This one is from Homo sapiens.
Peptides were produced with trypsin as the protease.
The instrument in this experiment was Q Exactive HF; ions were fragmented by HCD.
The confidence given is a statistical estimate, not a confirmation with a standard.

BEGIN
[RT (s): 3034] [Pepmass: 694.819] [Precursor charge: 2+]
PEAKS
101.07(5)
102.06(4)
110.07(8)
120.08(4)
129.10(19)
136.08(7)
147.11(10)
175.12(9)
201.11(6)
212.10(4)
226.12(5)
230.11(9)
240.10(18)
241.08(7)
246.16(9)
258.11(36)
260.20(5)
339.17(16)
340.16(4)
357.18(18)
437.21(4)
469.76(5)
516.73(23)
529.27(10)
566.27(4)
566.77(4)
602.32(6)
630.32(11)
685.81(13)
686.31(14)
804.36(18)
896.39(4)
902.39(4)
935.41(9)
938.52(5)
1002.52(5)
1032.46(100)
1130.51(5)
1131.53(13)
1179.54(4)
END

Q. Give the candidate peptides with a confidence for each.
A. QEVPMC[Propionamide]TGPEAR (90%)

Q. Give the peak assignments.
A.
175.12 → y1
246.16 → y2
529.27 → y5
630.32 → y6
804.36 → y7
935.41 → y8
1032.46 → y9
516.73 → y9++
1131.53 → y10
258.11 → b2
357.18 → b3
240.10 → b2-H2O
241.08 → b2-NH3
339.17 → b3-H2O
437.21 → b4-NH3
101.07 → a1
230.11 → a2
685.81 → prec-H2O++
102.06 → E immonium
686.31 → prec-H2O++ iso1